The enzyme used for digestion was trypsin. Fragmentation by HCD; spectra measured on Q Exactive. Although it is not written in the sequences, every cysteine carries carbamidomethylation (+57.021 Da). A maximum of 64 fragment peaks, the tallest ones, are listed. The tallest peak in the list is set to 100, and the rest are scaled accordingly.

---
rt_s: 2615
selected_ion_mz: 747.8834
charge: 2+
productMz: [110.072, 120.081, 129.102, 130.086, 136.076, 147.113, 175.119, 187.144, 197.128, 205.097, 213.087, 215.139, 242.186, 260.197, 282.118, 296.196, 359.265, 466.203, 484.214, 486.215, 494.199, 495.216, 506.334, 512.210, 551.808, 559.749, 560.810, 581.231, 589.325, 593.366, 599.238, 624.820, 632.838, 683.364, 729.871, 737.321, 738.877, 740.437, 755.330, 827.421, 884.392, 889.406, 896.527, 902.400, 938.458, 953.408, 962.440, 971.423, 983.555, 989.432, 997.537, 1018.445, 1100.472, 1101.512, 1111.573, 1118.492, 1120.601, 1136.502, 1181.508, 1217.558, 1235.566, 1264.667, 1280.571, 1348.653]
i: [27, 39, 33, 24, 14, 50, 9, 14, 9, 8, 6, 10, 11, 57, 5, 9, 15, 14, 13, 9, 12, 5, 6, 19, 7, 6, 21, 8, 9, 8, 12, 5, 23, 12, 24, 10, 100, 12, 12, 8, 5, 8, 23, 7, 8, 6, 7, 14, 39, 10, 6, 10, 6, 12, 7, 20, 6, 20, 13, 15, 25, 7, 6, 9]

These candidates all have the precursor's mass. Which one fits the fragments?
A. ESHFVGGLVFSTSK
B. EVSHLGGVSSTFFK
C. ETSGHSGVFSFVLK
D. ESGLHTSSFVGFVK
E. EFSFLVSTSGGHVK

C, which is ETSGHSGVFSFVLK.

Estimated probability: 0.99
What each peak is: y1+ (147.113); y2+ (260.197); y3+ (359.265); y4+ (506.334); y5+ (593.366); y6+ (740.437); y8+ (896.527); y9+ (983.555); y10++ (560.810); y11++ (589.325); y12+ (1264.667); y12++ (632.838); y13++ (683.364); b5+ (512.210); b6+ (599.238); b8+ (755.330); b9+ (902.400); b10+ (989.432); b10++ (495.216); b11+ (1136.502); b12+ (1235.566); b13+ (1348.653); y1-H2O+ (129.102); y1-NH3+ (130.086); y2-H2O+ (242.186); y10-H2O++ (551.808); b2-H2O+ (213.087); b5-H2O+ (494.199); b6-H2O+ (581.231); b8-H2O+ (737.321); b9-H2O+ (884.392); b10-H2O+ (971.423); b10-H2O++ (486.215); b11-H2O+ (1118.492); b11-H2O++ (559.749); b12-H2O+ (1217.558); a5+ (484.214); p-H2O++ (738.877); SGH internal (282.118); imm(H) (110.072); imm(F) (120.081)